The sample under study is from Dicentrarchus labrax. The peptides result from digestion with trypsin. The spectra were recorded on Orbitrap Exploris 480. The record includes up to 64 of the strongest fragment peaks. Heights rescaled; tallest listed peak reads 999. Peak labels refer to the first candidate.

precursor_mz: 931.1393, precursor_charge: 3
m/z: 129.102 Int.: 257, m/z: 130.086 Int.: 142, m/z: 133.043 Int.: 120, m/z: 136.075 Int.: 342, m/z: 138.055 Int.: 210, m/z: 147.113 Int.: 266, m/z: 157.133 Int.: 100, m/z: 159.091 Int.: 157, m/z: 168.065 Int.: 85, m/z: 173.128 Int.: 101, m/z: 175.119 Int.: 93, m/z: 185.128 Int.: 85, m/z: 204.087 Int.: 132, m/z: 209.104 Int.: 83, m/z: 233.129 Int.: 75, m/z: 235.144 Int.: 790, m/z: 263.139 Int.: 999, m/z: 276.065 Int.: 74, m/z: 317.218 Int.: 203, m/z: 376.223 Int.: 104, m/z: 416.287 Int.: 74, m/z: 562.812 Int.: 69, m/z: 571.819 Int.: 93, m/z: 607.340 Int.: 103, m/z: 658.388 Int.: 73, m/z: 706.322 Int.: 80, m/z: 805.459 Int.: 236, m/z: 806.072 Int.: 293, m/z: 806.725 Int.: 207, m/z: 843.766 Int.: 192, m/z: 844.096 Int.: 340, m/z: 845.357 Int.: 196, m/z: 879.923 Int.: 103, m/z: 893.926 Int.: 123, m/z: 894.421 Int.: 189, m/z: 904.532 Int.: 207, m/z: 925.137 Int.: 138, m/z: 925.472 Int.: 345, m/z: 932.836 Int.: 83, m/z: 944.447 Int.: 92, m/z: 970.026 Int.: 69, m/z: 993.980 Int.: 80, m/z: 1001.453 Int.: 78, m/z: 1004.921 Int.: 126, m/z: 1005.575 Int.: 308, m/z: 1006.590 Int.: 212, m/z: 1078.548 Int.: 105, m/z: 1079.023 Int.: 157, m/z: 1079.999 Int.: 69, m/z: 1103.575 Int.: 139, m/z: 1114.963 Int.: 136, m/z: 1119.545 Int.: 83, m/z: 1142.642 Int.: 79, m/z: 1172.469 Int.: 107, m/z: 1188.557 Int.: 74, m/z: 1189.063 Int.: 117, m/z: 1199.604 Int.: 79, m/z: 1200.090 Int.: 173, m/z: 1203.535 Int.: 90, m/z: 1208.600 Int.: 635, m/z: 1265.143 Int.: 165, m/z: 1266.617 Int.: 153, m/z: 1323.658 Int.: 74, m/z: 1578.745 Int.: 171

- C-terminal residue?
  K = lysine.

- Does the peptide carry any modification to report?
  Modifications to report: none.

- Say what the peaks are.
  y1+ 147.113 | y3+ 317.218 | y4+ 416.287 | y6+ 658.388 | y7+ 805.459 | y8+ 904.532 | y9+ 1005.575 | y10+ 1142.642 | y10++ 571.819 | y11++ 607.340 | y19++ 1078.548 | y21++ 1208.600 | y21+++ 806.072 | y22++ 1265.143 | y22+++ 843.766 | b2+ 263.139 | b3+ 376.223 | b9+ 1119.545 | b13+ 1578.745 | b15++ 893.926 | b16++ 944.447 | b17++ 993.980 | b20++ 1188.557 | b22++ 1266.617 | y1-H2O+ 129.102 | y1-NH3+ 130.086 | y10-H2O++ 562.812 | y21-H2O++ 1199.604 | y21-NH3++ 1200.090 | a2+ 235.144 | precursor-H2O+++ 925.137 | precursor-NH3+++ 925.472 | internal-AH 209.104 | Imm-Y 136.075 | y22+++ iso1 844.096 | b15++ iso1 894.421 | b20++ iso1 1189.063

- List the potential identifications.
  YVLPYPDRDEKSDAHTVFQNVGLK (firm)